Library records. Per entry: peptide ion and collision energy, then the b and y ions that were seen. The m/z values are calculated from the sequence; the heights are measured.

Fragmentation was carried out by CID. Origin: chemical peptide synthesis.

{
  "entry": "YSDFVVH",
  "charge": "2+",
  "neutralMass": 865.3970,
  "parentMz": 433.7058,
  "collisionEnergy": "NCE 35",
  "mz_values": [616.31, 251.10, 703.34, 501.28, 354.21, 366.13, 156.08, 255.15, 513.20, 612.27, 711.33],
  "intensity_values": [999, 410, 340, 180, 110, 90, 70, 70, 30, 30, 30],
  "assignment": ["y5", "b2", "y6", "y4", "y3", "b3", "y1", "y2", "b4", "b5", "b6"]
}

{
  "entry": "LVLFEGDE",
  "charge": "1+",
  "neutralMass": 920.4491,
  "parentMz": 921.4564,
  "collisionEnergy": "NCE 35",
  "mz_values": [774.40, 709.30, 596.22, 602.35, 449.15, 659.38, 473.31, 326.24, 320.11, 808.37],
  "intensity_values": [999, 909, 859, 490, 340, 200, 150, 60, 30, 30],
  "assignment": ["b7", "y6", "y5", "b5", "y4", "b6", "b4", "b3", "y3", "y7"]
}

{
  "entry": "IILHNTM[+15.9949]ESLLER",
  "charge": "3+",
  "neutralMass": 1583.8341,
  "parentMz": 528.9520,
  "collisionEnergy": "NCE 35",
  "mz_values": [679.84, 417.25, 746.40, 617.36, 584.81, 227.18, 484.75, 304.16, 420.23, 736.38, 641.35, 447.22, 623.30, 692.41, 175.12, 497.75, 839.44, 1055.52, 309.18, 477.32, 591.36, 968.49, 265.67, 346.71, 554.77, 705.87],
  "intensity_values": [999, 460, 170, 160, 110, 100, 100, 90, 90, 80, 70, 40, 40, 40, 30, 30, 30, 30, 20, 20, 20, 20, 10, 10, 10, 10],
  "assignment": ["y11^2", "y3", "y6", "y5", "b10^2", "b2", "b8^2", "y2", "b7^2", "y12^2", "b11^2", "y7^2", "y10^2", "b6", "y1", "y8^2", "b7", "b9", "y5^2", "b4", "b5", "b8", "y4^2", "b6^2", "y9^2", "b12^2"]
}

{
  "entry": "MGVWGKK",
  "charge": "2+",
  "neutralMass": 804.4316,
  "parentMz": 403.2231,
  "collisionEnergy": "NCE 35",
  "mz_values": [518.31, 674.40, 189.07, 288.14, 617.38, 659.33, 332.23, 309.19, 337.70, 330.17, 474.22, 147.11, 259.66, 531.24, 275.21],
  "intensity_values": [999, 929, 430, 360, 320, 320, 290, 240, 240, 180, 140, 130, 100, 90, 40],
  "assignment": ["y4", "y6", "b2", "b3", "y5", "b6", "y3", "y5^2", "y6^2", "b6^2", "b4", "y1", "y4^2", "b5", "y2"]
}

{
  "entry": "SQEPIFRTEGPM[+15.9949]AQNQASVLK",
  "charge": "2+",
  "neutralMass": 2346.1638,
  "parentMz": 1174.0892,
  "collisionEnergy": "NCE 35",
  "mz_values": [1002.02, 1088.54, 1259.64, 1101.04, 1145.56, 858.45, 959.49, 1588.74],
  "intensity_values": [999, 999, 428, 285, 285, 143, 143, 143],
  "assignment": ["y18^2", "b9", "y12", "b20^2", "b10", "b7", "b8", "b14"]
}

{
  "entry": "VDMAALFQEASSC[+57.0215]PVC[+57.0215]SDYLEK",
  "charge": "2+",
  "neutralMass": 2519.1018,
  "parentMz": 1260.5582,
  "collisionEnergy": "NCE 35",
  "mz_values": [1110.51, 1444.61, 1357.58, 914.39, 1515.65, 1270.54, 1076.51, 1410.60, 1644.69, 1919.81, 1005.47, 1772.75, 1606.72, 754.36, 1163.54, 748.37, 876.43, 552.30, 601.30, 667.33, 1153.51, 1766.75, 389.24, 1013.46, 1052.47, 960.41, 1016.95, 1853.79, 1968.81, 886.88, 1087.99],
  "intensity_values": [999, 529, 370, 340, 300, 250, 210, 210, 200, 140, 130, 130, 120, 100, 100, 70, 60, 50, 50, 40, 40, 40, 30, 30, 30, 20, 20, 20, 20, 10, 10],
  "assignment": ["y9", "y12", "y11", "y7", "y13", "y10", "b10", "b13", "y14", "y16", "b9", "y15", "b15", "y6", "b11", "b7", "b8", "y4", "b6", "y5", "y20^2", "b16", "y3", "y8", "y18^2", "y16^2", "y17^2", "b17", "b18", "y15^2", "y19^2"]
}

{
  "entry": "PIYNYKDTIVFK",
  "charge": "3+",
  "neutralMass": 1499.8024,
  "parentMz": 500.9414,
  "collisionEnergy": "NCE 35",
  "mz_values": [645.84, 702.38, 722.41, 607.38, 294.18, 211.14, 447.72, 651.31, 393.25, 488.25, 564.31, 850.50, 374.21, 425.76, 507.29, 604.32, 1013.57, 506.33, 554.79, 779.41, 147.11, 677.86, 1108.57],
  "intensity_values": [999, 729, 317, 129, 94, 82, 82, 82, 59, 47, 47, 47, 35, 35, 35, 35, 35, 24, 24, 24, 12, 12, 12],
  "assignment": ["y10^2", "y11^2", "y6", "y5", "y2", "b2", "b7^2", "b5", "y3", "b4", "y9^2", "y7", "b3", "y7^2", "y8^2", "b10^2", "y8", "y4", "b9^2", "b6", "y1", "b11^2", "b9"]
}

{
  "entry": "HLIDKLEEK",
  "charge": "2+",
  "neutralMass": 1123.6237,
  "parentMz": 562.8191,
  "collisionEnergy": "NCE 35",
  "mz_values": [874.49, 849.48, 251.15, 646.38, 479.26, 761.40, 987.57, 494.29, 276.16, 978.53, 720.44, 364.23, 489.77, 518.28, 607.36, 240.13, 405.20, 259.64, 425.25, 304.18],
  "intensity_values": [999, 599, 460, 260, 230, 210, 190, 160, 130, 130, 120, 80, 70, 60, 40, 30, 30, 20, 20, 10],
  "assignment": ["y7", "b7", "b2", "y5", "b4", "y6", "y8", "y8^2", "y2", "b8", "b6", "b3", "b8^2", "y4", "b5", "b4^2", "y3", "y4^2", "b7^2", "b5^2"]
}

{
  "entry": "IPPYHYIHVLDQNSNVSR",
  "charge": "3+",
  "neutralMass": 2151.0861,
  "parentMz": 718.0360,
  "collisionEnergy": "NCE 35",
  "mz_values": [971.48, 674.86, 560.80, 919.42, 1032.51, 804.40, 511.27, 562.29, 617.34, 676.34, 841.42, 1020.01, 634.82, 922.96, 1021.53, 262.15, 566.29, 738.89, 772.89, 795.91, 945.98, 1131.58, 211.14, 691.36, 771.38, 884.47, 1268.63],
  "intensity_values": [999, 244, 128, 93, 93, 70, 46, 46, 46, 46, 46, 46, 35, 35, 35, 23, 23, 23, 23, 23, 23, 23, 12, 12, 12, 12, 12],
  "assignment": ["y16^2", "b11^2", "b9^2", "y8", "y9", "y7", "b8^2", "y5", "b10^2", "y6", "y14^2", "y17^2", "y11^2", "y15^2", "b8", "y2", "y10^2", "b12^2", "y13^2", "b13^2", "b16^2", "y10", "b2", "y12^2", "b6", "b7", "y11"]
}

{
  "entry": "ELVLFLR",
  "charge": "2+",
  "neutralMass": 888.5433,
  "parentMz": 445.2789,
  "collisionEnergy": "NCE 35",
  "mz_values": [435.27, 288.20, 548.36, 324.22, 647.42, 175.12, 342.20, 243.13, 380.76, 455.29, 715.44],
  "intensity_values": [999, 589, 430, 340, 150, 90, 90, 80, 20, 20, 10],
  "assignment": ["y3", "y2", "y4", "y5^2", "y5", "y1", "b3", "b2", "y6^2", "b4", "b6"]
}

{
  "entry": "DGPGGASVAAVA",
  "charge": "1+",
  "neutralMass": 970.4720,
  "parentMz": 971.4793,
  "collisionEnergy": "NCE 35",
  "mz_values": [882.43, 783.36, 712.33, 641.29, 799.43, 856.45],
  "intensity_values": [999, 220, 80, 60, 40, 10],
  "assignment": ["b11", "b10", "b9", "b8", "y10", "y11"]
}

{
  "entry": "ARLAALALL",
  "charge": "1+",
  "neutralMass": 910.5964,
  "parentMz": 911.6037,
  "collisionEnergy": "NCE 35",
  "mz_values": [780.51, 667.42, 596.39, 412.27, 483.30, 341.23, 840.57],
  "intensity_values": [999, 685, 228, 200, 200, 114, 57],
  "assignment": ["b8", "b7", "b6", "b4", "b5", "b3", "y8"]
}

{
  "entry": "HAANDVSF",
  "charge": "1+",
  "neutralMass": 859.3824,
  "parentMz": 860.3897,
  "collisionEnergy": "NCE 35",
  "mz_values": [608.28, 695.31, 509.21, 394.18, 652.29, 280.14, 352.19, 581.26, 723.33],
  "intensity_values": [999, 460, 370, 80, 70, 30, 20, 20, 20],
  "assignment": ["b6", "b7", "b5", "b4", "y6", "b3", "y3", "y5", "y7"]
}

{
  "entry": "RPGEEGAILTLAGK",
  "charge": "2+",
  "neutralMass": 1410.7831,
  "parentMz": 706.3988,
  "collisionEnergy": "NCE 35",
  "mz_values": [697.33, 1208.66, 1137.63, 923.49, 810.41, 1024.54, 512.77, 1265.68, 275.17, 569.27, 489.30, 602.39, 388.26, 1158.64, 462.25, 254.16, 440.23, 604.84, 843.53, 972.57, 1255.69, 204.13, 633.35, 405.71, 551.31, 626.29, 628.35, 715.47, 311.18, 349.17, 579.82, 1101.61, 786.51],
  "intensity_values": [999, 759, 470, 460, 450, 440, 400, 370, 240, 230, 210, 180, 170, 150, 140, 100, 100, 100, 100, 100, 100, 80, 70, 50, 50, 40, 40, 40, 20, 20, 20, 20, 10],
  "assignment": ["b7", "b12", "b11", "b9", "b8", "b10", "b10^2", "b13", "y3", "b5", "y5", "y6", "y4", "y12", "b9^2", "b2", "b4", "b12^2", "y9", "y10", "y13", "y2", "b13^2", "b8^2", "y11^2", "b6", "y13^2", "y7", "b3", "b7^2", "y12^2", "y11", "y8"]
}